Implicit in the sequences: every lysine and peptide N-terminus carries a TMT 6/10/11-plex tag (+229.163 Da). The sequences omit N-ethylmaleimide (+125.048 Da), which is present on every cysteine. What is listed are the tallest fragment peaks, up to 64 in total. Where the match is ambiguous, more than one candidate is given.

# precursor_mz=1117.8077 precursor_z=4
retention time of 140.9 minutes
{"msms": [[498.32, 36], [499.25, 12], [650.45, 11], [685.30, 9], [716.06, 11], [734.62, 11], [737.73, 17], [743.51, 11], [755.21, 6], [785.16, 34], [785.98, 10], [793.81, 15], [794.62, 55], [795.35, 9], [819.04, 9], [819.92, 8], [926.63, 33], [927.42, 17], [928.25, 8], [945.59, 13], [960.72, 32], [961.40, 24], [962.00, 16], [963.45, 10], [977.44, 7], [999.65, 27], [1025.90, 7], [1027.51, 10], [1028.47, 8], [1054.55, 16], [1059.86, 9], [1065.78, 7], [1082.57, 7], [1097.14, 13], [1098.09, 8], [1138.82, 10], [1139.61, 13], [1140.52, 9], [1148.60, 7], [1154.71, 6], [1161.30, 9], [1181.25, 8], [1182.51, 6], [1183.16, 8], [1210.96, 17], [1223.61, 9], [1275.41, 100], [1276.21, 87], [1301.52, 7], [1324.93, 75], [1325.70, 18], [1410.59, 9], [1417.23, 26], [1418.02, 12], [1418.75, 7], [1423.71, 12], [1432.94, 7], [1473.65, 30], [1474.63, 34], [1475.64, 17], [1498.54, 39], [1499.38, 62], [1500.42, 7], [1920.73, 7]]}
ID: DADFGTVHGAVSVTPPAPTLLSGEPWYPWYSWQQPPER [probable, 90%]
Modified residues: only the fixed ones | Calculated monoisotopic mass: 4467.1803 Da | Precursor mass error: +4.8 ppm | Cleavages seen: 11 of 37 | Taxon: Mus musculus | Precursor neutral mass: 4467.202 Da | Order not fixed by the main ion series: D1-V13, P15-A17, P18-T19, S22-G23, P25-W26, P28-Y30, S31-Q34, P35-R38
Peak assignments: b24++ (1275.41) | b27++ (1498.54) | y4 (498.32) | y11 isotope (1474.63) | b17++ (926.63) | y14++ (960.72) | y11 (1473.65) | b23++ (1210.96) | b8-H2O (1054.55) | b14++ (793.81) | y17++ (1097.14) | y4 isotope (499.25) | b13++ (743.51) | b21++ (1138.82) | y8 (1027.51) | y12++ (819.04) | y8 isotope (1028.47) | y24-H2O++ (1432.94) | b19++ (1025.90)

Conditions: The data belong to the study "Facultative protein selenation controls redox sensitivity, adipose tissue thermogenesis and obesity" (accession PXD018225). Source organism: Mus musculus. The sample was digested using trypsin. These are CID spectra acquired on LTQ Orbitrap Velos. Fragment m/z values are accurate only to about 0.5.